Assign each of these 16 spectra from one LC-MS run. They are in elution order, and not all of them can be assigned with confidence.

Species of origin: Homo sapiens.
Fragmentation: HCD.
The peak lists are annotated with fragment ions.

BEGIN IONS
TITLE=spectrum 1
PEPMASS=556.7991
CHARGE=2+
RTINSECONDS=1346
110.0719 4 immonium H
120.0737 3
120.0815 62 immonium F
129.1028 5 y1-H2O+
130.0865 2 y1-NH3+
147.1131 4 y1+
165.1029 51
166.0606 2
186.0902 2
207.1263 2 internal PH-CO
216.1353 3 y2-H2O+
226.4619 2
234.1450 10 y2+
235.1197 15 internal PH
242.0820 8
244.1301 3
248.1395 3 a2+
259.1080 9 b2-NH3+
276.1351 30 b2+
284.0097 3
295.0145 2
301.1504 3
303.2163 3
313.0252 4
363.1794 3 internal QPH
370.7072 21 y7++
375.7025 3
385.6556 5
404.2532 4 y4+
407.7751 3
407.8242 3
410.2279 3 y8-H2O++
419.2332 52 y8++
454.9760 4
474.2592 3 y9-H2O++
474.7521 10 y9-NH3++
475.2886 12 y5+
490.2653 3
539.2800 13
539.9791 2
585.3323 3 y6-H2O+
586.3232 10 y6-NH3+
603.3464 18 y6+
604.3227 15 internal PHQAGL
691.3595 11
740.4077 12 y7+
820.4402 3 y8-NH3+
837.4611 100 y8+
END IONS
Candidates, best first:
1. FQPHQAGLSK, 99%
Chemical formula: C50H77N15O14; Precursor mass error: +5.6 ppm; Taxon: Homo sapiens

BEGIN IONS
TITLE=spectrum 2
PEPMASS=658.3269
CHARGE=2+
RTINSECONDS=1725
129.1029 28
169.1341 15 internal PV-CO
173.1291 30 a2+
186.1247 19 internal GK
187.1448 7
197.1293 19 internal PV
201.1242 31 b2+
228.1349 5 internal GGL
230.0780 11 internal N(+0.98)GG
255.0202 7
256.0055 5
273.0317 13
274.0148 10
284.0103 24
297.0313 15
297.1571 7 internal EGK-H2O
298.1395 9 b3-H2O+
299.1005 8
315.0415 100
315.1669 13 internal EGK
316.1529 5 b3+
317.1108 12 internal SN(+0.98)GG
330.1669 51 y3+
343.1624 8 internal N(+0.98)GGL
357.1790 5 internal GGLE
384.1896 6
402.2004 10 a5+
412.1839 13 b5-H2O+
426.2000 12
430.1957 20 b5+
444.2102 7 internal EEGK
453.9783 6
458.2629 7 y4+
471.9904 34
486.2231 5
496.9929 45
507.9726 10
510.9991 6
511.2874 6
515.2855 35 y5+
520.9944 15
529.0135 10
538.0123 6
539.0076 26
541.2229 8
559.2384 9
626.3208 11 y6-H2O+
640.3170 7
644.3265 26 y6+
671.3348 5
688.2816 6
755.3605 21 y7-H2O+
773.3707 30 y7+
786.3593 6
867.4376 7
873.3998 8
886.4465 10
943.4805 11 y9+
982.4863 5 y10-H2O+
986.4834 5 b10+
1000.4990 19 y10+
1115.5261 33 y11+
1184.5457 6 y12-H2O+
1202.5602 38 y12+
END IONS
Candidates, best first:
1. ISN(+0.98)GGLEEGKPVD, 99%
Chemical formula: C55H90N14O23; Precursor mass error: +6.8 ppm; Taxon: Homo sapiens

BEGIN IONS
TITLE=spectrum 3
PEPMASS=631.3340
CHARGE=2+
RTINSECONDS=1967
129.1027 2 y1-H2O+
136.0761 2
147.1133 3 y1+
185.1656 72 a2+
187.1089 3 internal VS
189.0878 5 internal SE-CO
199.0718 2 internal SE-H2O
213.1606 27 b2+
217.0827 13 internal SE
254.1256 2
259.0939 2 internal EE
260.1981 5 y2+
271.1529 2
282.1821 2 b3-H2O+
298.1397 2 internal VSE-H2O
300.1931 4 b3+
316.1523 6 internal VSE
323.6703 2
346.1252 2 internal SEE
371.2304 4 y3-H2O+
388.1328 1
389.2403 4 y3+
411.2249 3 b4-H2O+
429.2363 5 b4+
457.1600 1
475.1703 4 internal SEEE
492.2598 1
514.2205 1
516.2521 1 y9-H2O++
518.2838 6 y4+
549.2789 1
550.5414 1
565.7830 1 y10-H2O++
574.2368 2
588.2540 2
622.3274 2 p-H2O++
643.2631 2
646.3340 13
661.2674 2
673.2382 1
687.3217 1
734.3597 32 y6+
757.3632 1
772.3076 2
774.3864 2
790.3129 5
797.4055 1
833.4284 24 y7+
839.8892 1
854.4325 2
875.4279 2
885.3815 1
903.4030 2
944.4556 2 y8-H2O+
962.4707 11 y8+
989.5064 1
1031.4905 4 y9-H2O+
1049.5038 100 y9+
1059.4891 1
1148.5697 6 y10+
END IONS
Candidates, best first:
1. LVSEVSEEELK, 99%
Chemical formula: C54H92N12O22; Precursor mass error: +6.8 ppm; Taxon: Homo sapiens

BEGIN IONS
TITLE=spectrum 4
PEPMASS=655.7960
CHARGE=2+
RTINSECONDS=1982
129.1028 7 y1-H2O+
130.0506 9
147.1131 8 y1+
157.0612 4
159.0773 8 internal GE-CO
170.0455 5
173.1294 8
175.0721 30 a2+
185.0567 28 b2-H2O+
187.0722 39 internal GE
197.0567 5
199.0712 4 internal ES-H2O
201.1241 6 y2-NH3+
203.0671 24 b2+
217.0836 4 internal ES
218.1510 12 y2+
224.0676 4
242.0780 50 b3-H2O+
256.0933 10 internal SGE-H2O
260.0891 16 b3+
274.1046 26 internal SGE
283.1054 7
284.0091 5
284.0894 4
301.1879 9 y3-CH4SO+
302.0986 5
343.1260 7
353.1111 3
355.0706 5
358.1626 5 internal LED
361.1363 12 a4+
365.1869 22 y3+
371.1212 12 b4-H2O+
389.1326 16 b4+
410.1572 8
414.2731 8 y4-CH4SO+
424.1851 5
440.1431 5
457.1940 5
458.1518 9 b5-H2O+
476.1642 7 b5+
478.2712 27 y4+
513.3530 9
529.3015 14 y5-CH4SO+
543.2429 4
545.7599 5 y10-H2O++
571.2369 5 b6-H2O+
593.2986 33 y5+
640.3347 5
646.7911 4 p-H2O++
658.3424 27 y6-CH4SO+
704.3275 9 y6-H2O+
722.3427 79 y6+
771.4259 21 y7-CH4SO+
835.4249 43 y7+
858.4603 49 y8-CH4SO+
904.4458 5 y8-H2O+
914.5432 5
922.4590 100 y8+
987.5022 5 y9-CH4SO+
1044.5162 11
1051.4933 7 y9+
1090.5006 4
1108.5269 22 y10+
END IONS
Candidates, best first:
1. DSGESLEDLM(+15.99)AK, 99%
Chemical formula: C52H87N13O24S; Precursor mass error: +5.1 ppm; Taxon: Homo sapiens

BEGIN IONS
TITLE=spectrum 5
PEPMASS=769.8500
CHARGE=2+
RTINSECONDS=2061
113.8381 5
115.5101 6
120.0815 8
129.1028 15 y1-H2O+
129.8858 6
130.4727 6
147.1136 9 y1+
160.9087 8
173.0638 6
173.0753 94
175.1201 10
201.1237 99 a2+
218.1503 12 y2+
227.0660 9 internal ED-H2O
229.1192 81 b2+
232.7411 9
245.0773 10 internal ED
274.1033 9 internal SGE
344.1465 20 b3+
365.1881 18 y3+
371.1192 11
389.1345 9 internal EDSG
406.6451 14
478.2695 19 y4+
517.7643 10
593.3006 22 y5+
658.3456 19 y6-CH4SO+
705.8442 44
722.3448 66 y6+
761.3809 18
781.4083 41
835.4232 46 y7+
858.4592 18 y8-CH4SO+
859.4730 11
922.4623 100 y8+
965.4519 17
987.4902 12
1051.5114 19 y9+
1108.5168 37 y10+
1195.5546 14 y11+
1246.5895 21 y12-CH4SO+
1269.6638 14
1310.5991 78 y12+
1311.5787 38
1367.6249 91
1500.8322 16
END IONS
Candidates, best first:
1. VEDSGESLEDLM(+15.99)AK, 99%
Chemical formula: C62H103N15O28S; Precursor mass error: +2.4 ppm; Taxon: Homo sapiens

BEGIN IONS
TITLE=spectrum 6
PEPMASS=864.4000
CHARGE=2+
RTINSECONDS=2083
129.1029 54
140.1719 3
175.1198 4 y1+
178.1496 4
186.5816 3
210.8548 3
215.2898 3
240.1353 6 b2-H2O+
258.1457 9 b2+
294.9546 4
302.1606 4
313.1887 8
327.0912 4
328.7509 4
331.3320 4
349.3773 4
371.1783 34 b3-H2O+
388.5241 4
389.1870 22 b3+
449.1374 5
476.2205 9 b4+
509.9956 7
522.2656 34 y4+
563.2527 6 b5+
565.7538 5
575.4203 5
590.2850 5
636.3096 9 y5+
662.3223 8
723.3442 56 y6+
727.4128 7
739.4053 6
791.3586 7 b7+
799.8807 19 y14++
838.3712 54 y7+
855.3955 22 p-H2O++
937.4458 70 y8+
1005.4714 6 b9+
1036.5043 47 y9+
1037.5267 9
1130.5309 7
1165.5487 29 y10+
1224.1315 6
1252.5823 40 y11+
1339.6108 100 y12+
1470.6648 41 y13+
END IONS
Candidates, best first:
1. EKMSSEVVDSNPYSR, 99%
Chemical formula: C71H114N20O28S; Precursor mass error: +1.3 ppm; Taxon: Homo sapiens

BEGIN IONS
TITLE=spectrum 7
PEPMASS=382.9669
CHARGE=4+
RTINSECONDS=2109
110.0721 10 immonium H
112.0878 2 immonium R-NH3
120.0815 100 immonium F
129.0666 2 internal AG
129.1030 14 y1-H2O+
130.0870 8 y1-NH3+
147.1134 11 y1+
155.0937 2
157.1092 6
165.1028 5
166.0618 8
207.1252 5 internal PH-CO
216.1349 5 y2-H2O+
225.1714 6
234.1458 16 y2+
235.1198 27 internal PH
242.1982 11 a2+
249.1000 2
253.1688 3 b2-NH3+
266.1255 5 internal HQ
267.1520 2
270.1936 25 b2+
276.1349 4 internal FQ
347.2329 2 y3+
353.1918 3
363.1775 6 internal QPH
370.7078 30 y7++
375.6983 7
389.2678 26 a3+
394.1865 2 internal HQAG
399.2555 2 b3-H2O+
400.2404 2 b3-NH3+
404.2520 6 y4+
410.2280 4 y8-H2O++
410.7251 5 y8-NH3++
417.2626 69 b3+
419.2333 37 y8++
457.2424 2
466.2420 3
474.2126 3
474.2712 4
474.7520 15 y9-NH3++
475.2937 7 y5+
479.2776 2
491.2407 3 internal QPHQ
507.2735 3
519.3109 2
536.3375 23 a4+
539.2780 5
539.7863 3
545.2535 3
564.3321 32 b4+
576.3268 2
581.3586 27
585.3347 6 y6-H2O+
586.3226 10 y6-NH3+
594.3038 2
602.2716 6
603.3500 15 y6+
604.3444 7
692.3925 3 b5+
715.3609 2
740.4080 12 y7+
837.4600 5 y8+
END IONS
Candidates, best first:
1. RLFFQPHQAGLSK, 99%
Chemical formula: C71H109N21O17; Precursor mass error: +4.9 ppm; Taxon: Homo sapiens

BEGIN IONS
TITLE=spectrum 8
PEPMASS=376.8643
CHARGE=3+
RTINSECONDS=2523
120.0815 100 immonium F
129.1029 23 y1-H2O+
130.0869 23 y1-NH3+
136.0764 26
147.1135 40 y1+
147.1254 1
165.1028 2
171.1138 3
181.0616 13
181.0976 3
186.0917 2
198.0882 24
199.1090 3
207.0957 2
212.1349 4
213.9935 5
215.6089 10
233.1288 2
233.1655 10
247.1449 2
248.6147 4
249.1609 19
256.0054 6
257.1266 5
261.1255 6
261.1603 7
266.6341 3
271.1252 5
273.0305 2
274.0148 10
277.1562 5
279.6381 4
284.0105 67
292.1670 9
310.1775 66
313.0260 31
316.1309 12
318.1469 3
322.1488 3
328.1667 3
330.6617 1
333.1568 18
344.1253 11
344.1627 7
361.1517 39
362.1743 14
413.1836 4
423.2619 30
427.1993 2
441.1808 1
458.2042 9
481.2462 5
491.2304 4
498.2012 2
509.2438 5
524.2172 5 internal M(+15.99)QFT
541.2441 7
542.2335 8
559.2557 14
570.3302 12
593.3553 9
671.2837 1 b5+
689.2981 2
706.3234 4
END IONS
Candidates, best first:
1. FM(+15.99)QFTPITK, 35%

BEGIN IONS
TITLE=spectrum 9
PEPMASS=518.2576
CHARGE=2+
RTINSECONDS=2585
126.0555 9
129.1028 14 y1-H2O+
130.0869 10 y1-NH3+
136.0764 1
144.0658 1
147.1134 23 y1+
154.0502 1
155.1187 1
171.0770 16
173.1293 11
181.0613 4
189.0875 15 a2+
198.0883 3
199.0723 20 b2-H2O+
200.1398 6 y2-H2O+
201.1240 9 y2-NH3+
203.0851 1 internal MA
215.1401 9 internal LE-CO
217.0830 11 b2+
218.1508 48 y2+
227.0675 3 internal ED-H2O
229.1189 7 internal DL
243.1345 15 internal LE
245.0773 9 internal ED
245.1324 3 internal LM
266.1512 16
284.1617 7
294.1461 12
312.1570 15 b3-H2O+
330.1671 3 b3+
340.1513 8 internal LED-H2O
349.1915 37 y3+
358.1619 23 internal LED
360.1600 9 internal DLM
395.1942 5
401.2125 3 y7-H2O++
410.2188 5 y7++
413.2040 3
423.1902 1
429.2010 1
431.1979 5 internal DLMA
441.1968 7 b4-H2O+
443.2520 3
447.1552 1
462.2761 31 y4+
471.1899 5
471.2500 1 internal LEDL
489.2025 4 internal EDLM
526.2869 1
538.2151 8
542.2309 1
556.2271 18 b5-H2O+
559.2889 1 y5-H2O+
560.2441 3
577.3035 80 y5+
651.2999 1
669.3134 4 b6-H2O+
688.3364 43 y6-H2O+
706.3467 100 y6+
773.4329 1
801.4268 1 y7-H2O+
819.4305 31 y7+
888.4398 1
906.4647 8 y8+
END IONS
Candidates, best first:
1. ESLEDLMAK, 99%
Chemical formula: C43H74N10O17S; Precursor mass error: +5.1 ppm; Taxon: Homo sapiens

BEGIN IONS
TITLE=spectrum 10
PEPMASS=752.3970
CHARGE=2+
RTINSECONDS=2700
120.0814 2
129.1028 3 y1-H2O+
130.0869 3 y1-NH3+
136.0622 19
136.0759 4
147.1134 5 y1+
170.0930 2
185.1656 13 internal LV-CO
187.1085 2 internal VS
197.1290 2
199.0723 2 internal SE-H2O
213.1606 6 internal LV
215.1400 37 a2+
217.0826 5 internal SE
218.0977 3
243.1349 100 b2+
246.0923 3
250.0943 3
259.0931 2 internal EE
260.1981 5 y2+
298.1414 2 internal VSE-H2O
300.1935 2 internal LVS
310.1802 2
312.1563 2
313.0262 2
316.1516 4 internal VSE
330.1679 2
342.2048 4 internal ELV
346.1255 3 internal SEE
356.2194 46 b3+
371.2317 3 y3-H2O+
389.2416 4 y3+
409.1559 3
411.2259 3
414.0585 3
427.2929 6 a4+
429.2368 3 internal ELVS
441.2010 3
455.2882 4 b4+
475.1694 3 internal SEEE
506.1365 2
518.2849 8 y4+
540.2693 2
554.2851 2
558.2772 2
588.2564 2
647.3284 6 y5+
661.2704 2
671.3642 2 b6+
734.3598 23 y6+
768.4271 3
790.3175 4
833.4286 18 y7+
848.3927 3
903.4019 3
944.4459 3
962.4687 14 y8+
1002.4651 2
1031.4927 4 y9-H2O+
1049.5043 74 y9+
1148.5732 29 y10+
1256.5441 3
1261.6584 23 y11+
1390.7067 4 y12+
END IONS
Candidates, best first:
1. IELVSEVSEEELK, 99%
Chemical formula: C65H110N14O26; Precursor mass error: +5.2 ppm; Taxon: Homo sapiens

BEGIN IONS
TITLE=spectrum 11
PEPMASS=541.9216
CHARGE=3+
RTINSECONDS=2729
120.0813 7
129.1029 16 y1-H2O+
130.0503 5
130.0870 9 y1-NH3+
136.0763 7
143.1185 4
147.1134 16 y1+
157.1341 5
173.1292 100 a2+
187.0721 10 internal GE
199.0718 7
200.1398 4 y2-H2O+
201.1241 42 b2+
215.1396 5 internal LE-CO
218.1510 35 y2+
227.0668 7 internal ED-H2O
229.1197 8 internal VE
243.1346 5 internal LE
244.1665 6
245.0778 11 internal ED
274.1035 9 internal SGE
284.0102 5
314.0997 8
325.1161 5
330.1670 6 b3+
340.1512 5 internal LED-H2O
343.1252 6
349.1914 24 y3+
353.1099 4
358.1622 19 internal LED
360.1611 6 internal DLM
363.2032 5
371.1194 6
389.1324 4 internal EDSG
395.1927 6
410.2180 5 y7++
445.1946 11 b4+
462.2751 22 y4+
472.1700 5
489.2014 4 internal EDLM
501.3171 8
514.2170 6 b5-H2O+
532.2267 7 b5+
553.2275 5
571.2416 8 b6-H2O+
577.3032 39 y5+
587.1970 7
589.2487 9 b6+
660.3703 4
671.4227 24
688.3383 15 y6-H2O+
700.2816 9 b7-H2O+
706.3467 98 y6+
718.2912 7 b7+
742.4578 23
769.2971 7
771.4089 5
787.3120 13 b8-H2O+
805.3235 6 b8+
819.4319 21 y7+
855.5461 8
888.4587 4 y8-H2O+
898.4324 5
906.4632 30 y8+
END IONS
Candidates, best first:
1. TVEDSGESLEDLMAK, 99%
Chemical formula: C66H110N16O29S; Precursor mass error: +5.2 ppm; Taxon: Homo sapiens

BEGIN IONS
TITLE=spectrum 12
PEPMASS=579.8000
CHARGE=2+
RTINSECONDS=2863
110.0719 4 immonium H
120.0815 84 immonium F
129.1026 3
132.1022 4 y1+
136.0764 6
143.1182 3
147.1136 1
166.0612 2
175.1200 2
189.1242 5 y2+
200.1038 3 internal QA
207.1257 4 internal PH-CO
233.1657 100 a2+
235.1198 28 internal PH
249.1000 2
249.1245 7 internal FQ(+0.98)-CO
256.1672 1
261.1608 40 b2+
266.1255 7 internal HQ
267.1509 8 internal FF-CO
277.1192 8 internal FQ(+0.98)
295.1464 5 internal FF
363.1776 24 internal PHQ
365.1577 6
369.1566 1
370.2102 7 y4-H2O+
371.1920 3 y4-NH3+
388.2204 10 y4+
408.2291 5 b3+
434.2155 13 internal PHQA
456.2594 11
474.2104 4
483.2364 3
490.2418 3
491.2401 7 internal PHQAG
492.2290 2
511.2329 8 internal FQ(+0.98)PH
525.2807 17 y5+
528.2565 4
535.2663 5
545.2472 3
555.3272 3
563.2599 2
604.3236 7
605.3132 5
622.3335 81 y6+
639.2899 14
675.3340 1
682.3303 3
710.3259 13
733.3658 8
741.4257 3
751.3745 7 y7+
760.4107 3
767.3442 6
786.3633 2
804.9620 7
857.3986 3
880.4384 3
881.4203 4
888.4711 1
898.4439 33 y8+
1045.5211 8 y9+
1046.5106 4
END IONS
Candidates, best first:
1. LFFQ(+0.98)PHQAGL, 90%
Chemical formula: C56H79N13O14; Precursor mass error: -1.3 ppm; Taxon: Homo sapiens

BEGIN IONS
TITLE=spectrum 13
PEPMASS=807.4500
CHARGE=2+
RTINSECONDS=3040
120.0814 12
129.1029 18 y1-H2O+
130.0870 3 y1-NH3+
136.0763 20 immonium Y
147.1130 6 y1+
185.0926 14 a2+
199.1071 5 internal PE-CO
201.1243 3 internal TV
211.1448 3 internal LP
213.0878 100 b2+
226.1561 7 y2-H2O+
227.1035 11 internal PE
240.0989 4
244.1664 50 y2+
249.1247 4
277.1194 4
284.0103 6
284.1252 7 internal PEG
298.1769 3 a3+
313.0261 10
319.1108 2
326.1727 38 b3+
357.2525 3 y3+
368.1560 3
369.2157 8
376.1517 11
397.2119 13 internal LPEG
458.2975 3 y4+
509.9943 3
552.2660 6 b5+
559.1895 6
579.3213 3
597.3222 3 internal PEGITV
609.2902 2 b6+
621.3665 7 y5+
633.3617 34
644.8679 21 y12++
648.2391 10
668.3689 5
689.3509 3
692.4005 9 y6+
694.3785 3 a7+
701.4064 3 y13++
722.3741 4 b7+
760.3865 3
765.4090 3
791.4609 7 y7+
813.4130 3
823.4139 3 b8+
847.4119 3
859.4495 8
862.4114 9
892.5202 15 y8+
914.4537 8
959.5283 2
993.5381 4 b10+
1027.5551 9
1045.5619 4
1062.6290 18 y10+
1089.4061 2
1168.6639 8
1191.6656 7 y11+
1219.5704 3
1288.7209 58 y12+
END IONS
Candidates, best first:
1. PDLPEGITVAYTIPK, 99%
Chemical formula: C75H120N16O23; Precursor mass error: +8.8 ppm; Taxon: Homo sapiens

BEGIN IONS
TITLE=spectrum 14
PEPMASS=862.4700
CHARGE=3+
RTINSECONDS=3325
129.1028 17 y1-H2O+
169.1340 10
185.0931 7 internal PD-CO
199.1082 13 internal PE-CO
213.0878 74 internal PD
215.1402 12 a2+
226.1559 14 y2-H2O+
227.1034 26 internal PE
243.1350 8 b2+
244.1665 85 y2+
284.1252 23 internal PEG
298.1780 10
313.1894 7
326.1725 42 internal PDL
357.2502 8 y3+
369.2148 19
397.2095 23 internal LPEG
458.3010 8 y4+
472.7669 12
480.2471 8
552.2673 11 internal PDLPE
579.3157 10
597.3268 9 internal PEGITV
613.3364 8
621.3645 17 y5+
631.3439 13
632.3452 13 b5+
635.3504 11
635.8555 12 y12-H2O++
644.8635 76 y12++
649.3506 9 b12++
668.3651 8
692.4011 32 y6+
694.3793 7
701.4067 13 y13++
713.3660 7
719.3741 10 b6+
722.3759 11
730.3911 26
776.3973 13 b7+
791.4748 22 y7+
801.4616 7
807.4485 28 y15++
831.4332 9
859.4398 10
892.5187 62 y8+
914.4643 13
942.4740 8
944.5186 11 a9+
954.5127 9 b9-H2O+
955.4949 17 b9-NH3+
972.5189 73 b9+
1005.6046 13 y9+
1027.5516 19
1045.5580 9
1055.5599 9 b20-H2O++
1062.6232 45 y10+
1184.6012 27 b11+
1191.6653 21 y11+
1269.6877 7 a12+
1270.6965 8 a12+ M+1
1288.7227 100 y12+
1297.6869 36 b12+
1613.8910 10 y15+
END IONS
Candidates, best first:
1. ELKNFSGPVPDLPEGITVAYTIPK, 99%
Chemical formula: C120H189N27O36; Precursor mass error: +3.6 ppm; Taxon: Homo sapiens

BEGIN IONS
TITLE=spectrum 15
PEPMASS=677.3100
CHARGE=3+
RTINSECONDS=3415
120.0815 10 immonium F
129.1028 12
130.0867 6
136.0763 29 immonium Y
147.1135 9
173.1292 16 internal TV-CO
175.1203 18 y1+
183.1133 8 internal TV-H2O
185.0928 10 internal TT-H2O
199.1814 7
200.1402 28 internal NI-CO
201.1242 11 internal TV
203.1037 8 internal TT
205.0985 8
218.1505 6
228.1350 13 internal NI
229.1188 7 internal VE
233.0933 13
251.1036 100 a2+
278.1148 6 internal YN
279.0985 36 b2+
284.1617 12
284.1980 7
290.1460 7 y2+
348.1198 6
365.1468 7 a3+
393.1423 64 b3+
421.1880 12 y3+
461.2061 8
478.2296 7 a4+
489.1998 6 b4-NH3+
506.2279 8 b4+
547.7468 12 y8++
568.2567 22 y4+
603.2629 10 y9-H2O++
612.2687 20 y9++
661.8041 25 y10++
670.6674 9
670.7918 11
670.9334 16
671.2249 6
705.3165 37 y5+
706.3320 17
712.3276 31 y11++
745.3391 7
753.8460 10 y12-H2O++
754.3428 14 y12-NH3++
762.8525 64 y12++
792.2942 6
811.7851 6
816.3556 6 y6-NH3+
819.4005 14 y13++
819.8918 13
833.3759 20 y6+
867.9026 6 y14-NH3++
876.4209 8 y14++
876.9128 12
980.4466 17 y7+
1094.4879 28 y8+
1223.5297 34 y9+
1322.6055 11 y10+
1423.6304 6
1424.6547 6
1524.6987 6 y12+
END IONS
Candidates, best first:
1. N(+0.98)YNITTVENFQHFMDR, 65%
2. NYN(+0.98)ITTVENFQHFMDR, 35%
Taxon: Homo sapiens

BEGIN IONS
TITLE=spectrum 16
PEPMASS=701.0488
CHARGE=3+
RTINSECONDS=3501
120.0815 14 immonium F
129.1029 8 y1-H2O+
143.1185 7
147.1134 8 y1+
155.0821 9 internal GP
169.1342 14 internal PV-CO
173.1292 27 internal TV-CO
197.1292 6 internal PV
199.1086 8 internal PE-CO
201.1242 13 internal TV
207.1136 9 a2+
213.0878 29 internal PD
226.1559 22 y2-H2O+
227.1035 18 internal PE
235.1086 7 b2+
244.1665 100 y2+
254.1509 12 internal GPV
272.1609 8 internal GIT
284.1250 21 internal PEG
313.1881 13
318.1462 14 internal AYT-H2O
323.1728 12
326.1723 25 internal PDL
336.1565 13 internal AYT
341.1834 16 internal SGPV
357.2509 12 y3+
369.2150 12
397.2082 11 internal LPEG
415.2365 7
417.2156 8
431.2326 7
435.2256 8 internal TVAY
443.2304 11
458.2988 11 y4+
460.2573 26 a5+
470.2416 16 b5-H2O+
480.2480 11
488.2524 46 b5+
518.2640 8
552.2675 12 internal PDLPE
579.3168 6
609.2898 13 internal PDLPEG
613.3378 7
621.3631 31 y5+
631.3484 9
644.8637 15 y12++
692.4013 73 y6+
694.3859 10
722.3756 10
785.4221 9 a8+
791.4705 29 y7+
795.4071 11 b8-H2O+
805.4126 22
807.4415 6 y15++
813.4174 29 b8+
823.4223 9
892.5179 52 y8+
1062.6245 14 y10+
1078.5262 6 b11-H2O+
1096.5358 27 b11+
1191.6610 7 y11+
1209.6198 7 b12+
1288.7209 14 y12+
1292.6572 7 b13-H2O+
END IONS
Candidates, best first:
1. FSGPVPDLPEGITVAYTIPK, 99%
Chemical formula: C99H153N21O29; Precursor mass error: +4.9 ppm; Taxon: Homo sapiens